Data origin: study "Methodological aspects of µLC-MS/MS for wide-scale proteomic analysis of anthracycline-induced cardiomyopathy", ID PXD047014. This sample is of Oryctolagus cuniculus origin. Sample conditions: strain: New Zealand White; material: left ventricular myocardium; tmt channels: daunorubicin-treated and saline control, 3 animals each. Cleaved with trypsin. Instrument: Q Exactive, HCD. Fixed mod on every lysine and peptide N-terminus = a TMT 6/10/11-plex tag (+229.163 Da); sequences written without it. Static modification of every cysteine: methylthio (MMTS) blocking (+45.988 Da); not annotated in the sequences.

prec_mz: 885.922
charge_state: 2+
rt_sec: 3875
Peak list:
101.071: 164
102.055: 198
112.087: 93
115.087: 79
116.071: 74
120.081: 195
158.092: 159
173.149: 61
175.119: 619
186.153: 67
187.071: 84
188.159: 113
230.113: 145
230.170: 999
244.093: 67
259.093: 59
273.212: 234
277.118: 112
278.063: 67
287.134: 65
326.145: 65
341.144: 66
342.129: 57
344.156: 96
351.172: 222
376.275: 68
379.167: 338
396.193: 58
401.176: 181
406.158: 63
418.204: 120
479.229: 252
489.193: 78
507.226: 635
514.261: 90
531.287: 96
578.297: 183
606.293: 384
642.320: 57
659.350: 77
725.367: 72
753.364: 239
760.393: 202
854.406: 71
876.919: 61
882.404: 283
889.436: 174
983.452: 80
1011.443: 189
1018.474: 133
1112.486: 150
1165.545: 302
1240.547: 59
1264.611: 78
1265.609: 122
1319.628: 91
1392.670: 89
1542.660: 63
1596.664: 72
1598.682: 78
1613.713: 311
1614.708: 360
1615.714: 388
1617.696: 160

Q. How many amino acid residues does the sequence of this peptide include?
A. It contains 13 residues.

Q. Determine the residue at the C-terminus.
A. R = arginine.

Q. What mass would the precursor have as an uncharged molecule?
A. M = (m/z − 1.00728) × 2 = 1769.829 Da.

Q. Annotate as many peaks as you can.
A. 230.17 (intact tag) | 507.23 (b2) | 175.12 (y1) | 606.29 (b3) | 379.17 (b1) | 1165.55 (y10) | 882.40 (b5) | 479.23 (a2) | 753.36 (b4) | 351.17 (a1) | 760.39 (y7) | 102.06 (Imm-E) | 120.08 (Imm-F) | 1011.44 (b6) | 578.30 (a3) | 401.18 (y4-NH3) | 889.44 (y8) | 101.07 (Imm-Q) | 158.09 (y1-NH3) | 1112.49 (b7) | 230.11 (internal-TQ) | 1018.47 (y9) | 418.20 (y4) | 277.12 (internal-FE) | 344.16 (y3-NH3) | 531.29 (y5) | 112.09 (Imm-R-NH3) | 514.26 (y5-NH3) | 1392.67 (y12) | 187.07 (internal-GE) | 983.45 (a6) | 1264.61 (y11) | 659.35 (y6) | 725.37 (a4) | 854.41 (a5) | 244.09 (internal-GGE) | 287.13 (y2-NH3) | 406.16 (internal-FEE) | 876.92 (prec-H2O++) | 259.09 (internal-EE) | 1240.55 (b8) | 642.32 (y6-NH3)

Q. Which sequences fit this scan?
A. CQVFEETQIGGER
ID confidence: very strong
Not ruled out: n/a

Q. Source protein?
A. T-complex protein 1 subunit eta (CCT7, G1U9T1), residues 345 to 357; it is shared, with other genes numbering 1.

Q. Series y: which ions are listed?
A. y1, y4, y5, y6, y7, y8, y9, y10, y11 and y12.

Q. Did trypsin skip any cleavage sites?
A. None.

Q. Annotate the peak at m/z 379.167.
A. The annotation at m/z 379.167 is b1, which stands for the first residue (C), charge 1+.